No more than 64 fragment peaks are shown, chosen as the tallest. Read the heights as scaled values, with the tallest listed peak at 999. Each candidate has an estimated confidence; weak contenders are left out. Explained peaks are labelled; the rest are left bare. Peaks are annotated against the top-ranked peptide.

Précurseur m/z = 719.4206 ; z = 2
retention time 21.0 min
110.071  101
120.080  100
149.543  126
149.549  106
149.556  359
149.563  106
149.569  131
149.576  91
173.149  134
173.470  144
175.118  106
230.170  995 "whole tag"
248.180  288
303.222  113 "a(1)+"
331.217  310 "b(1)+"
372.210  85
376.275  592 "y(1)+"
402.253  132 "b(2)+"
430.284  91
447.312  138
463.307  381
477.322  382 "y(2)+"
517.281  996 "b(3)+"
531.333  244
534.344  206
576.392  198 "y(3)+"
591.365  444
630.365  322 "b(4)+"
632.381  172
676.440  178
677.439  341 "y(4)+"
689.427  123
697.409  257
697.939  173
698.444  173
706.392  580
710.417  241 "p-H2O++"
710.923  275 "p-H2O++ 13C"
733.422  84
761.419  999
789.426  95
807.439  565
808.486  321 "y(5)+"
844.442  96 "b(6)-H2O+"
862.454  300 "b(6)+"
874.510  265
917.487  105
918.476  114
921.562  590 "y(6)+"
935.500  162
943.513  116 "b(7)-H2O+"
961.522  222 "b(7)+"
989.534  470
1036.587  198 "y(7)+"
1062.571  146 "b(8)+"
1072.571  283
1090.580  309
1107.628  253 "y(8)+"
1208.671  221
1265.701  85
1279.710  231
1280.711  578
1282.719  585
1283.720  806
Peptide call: [+229.1629]-TADLMTVTK[+229.1629]
ID confidence: confident, 99%
Runners-up: n/a
Monoisotopic mass: 1436.8314 Da | Precursor mass error: -3.3 ppm | Share of listed intensity explained: 39% | Bond coverage: 8 of 8 | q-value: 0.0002 | Organism: Chaetomium thermophilum | Measured neutral mass: 1436.827 Da | Residues the ladder does not order: none

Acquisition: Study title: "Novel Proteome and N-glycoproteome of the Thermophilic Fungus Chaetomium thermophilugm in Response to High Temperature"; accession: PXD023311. The sample was prepared from Thermochaetoides thermophila. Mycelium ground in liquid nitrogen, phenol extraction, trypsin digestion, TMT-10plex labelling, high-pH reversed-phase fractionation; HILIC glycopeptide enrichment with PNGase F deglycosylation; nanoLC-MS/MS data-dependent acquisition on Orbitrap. Sample conditions: strain: CGMCC 3.17990; material: mycelium; medium: CCM medium; time: 3 days growth; temperature: 30, 50 and 55 °C mixed in one TMT set; fraction: 9. The digesting enzyme was trypsin. For these measurements the instrument was Q Exactive Plus and fragmentation was done by HCD.